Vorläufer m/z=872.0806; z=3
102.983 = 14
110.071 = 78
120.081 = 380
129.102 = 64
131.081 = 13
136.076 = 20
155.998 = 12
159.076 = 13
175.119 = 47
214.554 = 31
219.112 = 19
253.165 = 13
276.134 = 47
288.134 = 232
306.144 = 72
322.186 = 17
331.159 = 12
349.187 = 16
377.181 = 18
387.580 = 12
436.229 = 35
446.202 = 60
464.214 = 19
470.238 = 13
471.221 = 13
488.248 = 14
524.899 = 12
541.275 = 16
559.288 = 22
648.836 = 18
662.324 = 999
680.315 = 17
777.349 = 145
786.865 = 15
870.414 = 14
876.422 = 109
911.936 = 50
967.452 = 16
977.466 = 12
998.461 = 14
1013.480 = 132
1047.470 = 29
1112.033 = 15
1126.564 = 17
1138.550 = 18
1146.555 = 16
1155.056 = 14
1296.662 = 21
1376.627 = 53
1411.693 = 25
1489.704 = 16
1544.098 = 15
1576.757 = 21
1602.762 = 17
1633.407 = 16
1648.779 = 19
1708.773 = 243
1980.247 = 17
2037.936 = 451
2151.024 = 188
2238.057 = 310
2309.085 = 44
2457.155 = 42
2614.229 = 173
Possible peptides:
  GTFASLSELHC[Carbamidomethyl]DK[Acetyl]LHVDPENFR (99%)
Elemental formula: C114H172N32O37S; Share of listed intensity explained: 85%; Backbone bonds with an ion: 16 of 21; Residues the ladder does not order: G1-T2, S7-L9, H10-C11, P18-E19
Peaks accounted for: y1 = 175.119, y2 = 322.186, y3 = 436.229, y5 = 662.324, y6 = 777.349, y7 = 876.422, y8 = 1013.480, y9 = 1126.564, y10 = 1296.662, y10 2+ = 648.836, y11 = 1411.693, y13 = 1708.773, y16 = 2037.936, y17 = 2151.024, y18 = 2238.057, y19 = 2309.085, y19 2+ = 1155.056, b2 = 159.076, b3 = 306.144, b4 = 377.181, b5 = 464.214, y15-NH3 2+ = 967.452, b3-H2O = 288.134, b5-H2O = 446.202, b6-H2O = 559.288, a2 = 131.081, a4 = 349.187, precursor = 2614.229, FA internal = 219.112, immonium H = 110.071, immonium F = 120.081

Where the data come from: The sample analysed here came from Mus musculus. Sample details: genotype: PABPN1 knockdown (shRNA); extract: acetyl-lysine peptide enrichment. The protease here was trypsin. The peptides were measured on Q Exactive.